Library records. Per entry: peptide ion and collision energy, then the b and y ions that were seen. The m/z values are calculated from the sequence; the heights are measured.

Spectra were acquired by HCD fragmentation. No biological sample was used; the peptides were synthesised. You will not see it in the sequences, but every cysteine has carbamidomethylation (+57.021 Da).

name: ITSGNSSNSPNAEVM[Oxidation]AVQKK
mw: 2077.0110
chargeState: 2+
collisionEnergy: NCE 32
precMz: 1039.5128
ions:
- [147.1128, 8, "y1"]
- [215.1390, 13, "b2"]
- [275.2078, 34, "y2"]
- [403.2664, 50, "y3"]
- [473.2354, 15, "b5"]
- [502.3347, 27, "y4"]
- [560.2675, 16, "b6"]
- [573.3719, 38, "y5"]
- [615.8292, 11, "y11^2"]
- [720.4073, 39, "y6"]
- [761.3424, 11, "b8"]
- [803.3987, 11, "y15^2"]
- [819.4757, 20, "y7"]
- [848.3745, 24, "b9"]
- [888.9309, 12, "y17^2"]
- [932.4469, 36, "y18^2"]
- [948.5182, 18, "y8"]
- [982.9708, 18, "y19^2"]
- [1019.5554, 12, "y9"]
- [1230.6511, 100, "y11"]
- [1259.5498, 8, "b13"]
- [1317.6831, 41, "y12"]
- [1431.7261, 22, "y13"]
- [1518.7581, 24, "y14"]
- [1605.7900, 15, "y15"]

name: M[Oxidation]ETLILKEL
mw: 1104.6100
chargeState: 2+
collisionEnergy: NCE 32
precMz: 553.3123
ions:
- [132.1019, 17, "y1"]
- [261.1445, 11, "y2"]
- [277.0853, 86, "b2"]
- [378.1329, 48, "b3"]
- [389.2395, 100, "y3"]
- [487.7650, 7, "b8^2"]
- [491.2170, 35, "b4"]
- [502.3235, 65, "y4"]
- [604.3011, 30, "b5"]
- [615.4076, 39, "y5"]
- [717.3851, 9, "b6"]
- [728.4916, 30, "y6"]
- [829.5393, 33, "y7"]
- [958.5819, 9, "y8"]
- [974.5227, 9, "b8"]

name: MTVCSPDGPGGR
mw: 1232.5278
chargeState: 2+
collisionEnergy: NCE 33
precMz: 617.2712
ions:
- [175.1190, 5, "y1"]
- [232.1404, 3, "y2"]
- [233.0954, 43, "b2"]
- [289.1619, 2, "y3"]
- [328.1616, 10, "y7^2"]
- [332.1638, 8, "b3"]
- [371.6776, 4, "y8^2"]
- [386.2146, 9, "y4"]
- [443.2361, 99, "y5"]
- [451.6929, 8, "y9^2"]
- [492.1945, 4, "b4"]
- [501.2271, 3, "y10^2"]
- [551.7509, 1, "y11^2"]
- [558.2631, 8, "y6"]
- [579.2265, 1, "b5"]
- [655.3158, 100, "y7"]
- [742.3478, 81, "y8"]
- [902.3785, 95, "y9"]
- [1001.4469, 40, "y10"]
- [1102.4946, 9, "y11"]

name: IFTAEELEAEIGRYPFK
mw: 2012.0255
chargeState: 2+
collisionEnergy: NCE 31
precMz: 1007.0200
ions:
- [147.1128, 16, "y1"]
- [261.1598, 67, "b2"]
- [294.1812, 7, "y2"]
- [362.2074, 40, "b3"]
- [391.2340, 61, "y3"]
- [433.2445, 8, "b4"]
- [554.2973, 24, "y4"]
- [562.2871, 15, "b5"]
- [661.8588, 6, "y11^2"]
- [691.3297, 32, "b6"]
- [710.3984, 13, "y5"]
- [726.3801, 10, "y12^2"]
- [730.3750, 2, "b13^2"]
- [767.4199, 80, "y6"]
- [790.9014, 6, "y13^2"]
- [804.4138, 11, "b7"]
- [826.4199, 13, "y14^2"]
- [876.9438, 31, "y15^2"]
- [880.5040, 61, "y7"]
- [933.4564, 8, "b8"]
- [950.4780, 17, "y16^2"]
- [1004.4935, 6, "b9"]
- [1009.5466, 53, "y8"]
- [1080.5836, 96, "y9"]
- [1133.5361, 4, "b10"]
- [1209.6262, 100, "y10"]
- [1322.7103, 64, "y11"]
- [1451.7529, 42, "y12"]
- [1459.7427, 14, "b13"]
- [1580.7955, 33, "y13"]
- [1651.8326, 21, "y14"]
- [1752.8802, 25, "y15"]

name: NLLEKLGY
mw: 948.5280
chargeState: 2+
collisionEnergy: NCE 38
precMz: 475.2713
ions:
- [182.0812, 56, "y1"]
- [228.1343, 55, "b2"]
- [239.1026, 43, "y2"]
- [341.2183, 21, "b3"]
- [352.1867, 21, "y3"]
- [361.7078, 4, "y6^2"]
- [480.2816, 99, "y4"]
- [609.3243, 100, "y5"]
- [722.4083, 63, "y6"]

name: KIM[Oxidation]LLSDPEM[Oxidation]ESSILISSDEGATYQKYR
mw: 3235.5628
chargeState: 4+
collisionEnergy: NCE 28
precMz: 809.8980
ions:
- [175.1190, 12, "y1"]
- [389.2217, 8, "b3"]
- [457.7544, 15, "b8^2"]
- [466.2773, 7, "y3"]
- [502.3058, 12, "b4"]
- [522.2757, 8, "b9^2"]
- [558.2776, 9, "y9^2"]
- [595.7934, 22, "b10^2"]
- [615.3898, 38, "b5"]
- [615.7911, 5, "y10^2"]
- [659.3071, 28, "y11^2"]
- [660.3147, 30, "b11^2"]
- [702.4219, 16, "b6"]
- [702.8231, 66, "y12^2"]
- [703.8307, 34, "b12^2"]
- [732.0159, 10, "y19^3"]
- [747.3467, 6, "b13^2"]
- [757.3992, 9, "y5"]
- [759.3652, 87, "y13^2"]
- [807.3810, 34, "y21^3"]
- [815.9072, 100, "y14^2"]
- [817.4488, 96, "b7"]
- [858.4468, 11, "y6"]
- [860.4308, 10, "b15^2"]
- [872.4492, 34, "y15^2"]
- [915.9653, 48, "y16^2"]
- [916.9728, 26, "b16^2"]
- [929.4839, 6, "y7"]
- [959.4813, 44, "y17^2"]
- [960.4888, 38, "b17^2"]
- [986.5054, 14, "y8"]
- [1024.0026, 40, "y18^2"]
- [1043.5442, 35, "b9"]
- [1097.5203, 15, "y19^2"]
- [1115.5480, 11, "y9"]
- [1190.5796, 11, "b10"]
- [1404.6390, 14, "y12"]

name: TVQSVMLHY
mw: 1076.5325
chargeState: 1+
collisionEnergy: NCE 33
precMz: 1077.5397
ions:
- [201.1234, 9, "b2"]
- [319.1401, 100, "y2"]
- [329.1819, 19, "b3"]
- [416.2140, 20, "b4"]
- [432.2242, 23, "y3"]
- [515.2824, 16, "b5"]
- [563.2646, 21, "y4"]
- [646.3229, 13, "b6"]
- [662.3331, 6, "y5"]
- [749.3651, 6, "y6"]
- [759.4069, 3, "b7"]
- [877.4236, 3, "y7"]
- [896.4658, 10, "b8"]

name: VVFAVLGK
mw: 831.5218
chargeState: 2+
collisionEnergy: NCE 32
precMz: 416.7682
ions:
- [147.1128, 35, "y1"]
- [199.1441, 36, "b2"]
- [204.1343, 81, "y2"]
- [244.1656, 23, "y5^2"]
- [317.2183, 100, "y3"]
- [317.6998, 1, "y6^2"]
- [346.2125, 1, "b3"]
- [416.2867, 32, "y4"]
- [417.2496, 17, "b4"]
- [487.3239, 23, "y5"]
- [516.3181, 1, "b5"]
- [634.3923, 79, "y6"]
- [733.4607, 12, "y7"]

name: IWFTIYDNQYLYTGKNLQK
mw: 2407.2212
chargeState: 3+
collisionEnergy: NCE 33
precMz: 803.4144
ions:
- [147.1128, 22, "y1"]
- [275.1714, 13, "y2"]
- [300.1707, 100, "b2"]
- [388.2554, 13, "y3"]
- [447.2391, 11, "b3"]
- [502.2984, 18, "y4"]
- [548.2867, 5, "b4"]
- [614.3402, 3, "y10^2"]
- [687.4148, 30, "y6"]
- [735.3910, 11, "y12^2"]
- [788.4625, 41, "y7"]
- [792.9045, 19, "y13^2"]
- [874.4361, 35, "y14^2"]
- [930.9781, 14, "y15^2"]
- [951.5258, 56, "y8"]
- [981.5020, 16, "y16^2"]
- [1055.0363, 14, "y17^2"]
- [1064.6099, 40, "y9"]
- [1227.6732, 26, "y10"]
- [1355.7318, 4, "y11"]

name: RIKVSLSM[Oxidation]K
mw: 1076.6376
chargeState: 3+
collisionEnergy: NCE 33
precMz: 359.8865
ions:
- [147.1128, 25, "y1"]
- [199.6473, 3, "b3^2"]
- [247.6358, 1, "y4^2"]
- [249.1815, 24, "b4^2"]
- [270.1924, 31, "b2"]
- [292.6976, 5, "b5^2"]
- [294.1482, 15, "y2"]
- [349.2396, 2, "b6^2"]
- [381.1802, 36, "y3"]
- [392.7556, 1, "b7^2"]
- [398.2874, 100, "b3"]
- [466.2733, 1, "b8^2"]
- [494.2643, 8, "y4"]
- [497.3558, 8, "b4"]
- [581.2963, 16, "y5"]
- [584.3879, 6, "b5"]
- [680.3647, 1, "y6"]
- [697.4719, 2, "b6"]
- [784.5040, 1, "b7"]

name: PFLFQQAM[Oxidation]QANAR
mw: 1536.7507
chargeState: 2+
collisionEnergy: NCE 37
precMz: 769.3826
ions:
- [175.1190, 13, "y1"]
- [245.1284, 100, "b2"]
- [246.1561, 4, "y2"]
- [358.2125, 33, "b3"]
- [360.1990, 7, "y3"]
- [431.2361, 8, "y4"]
- [505.2809, 6, "b4"]
- [559.2947, 11, "y5"]
- [633.3395, 2, "b5"]
- [706.3301, 5, "y6"]
- [777.3672, 12, "y7"]
- [905.4258, 11, "y8"]
- [1033.4844, 9, "y9"]
- [1180.5527, 8, "y10"]
- [1293.6368, 2, "y11"]
- [1440.7052, 2, "y12"]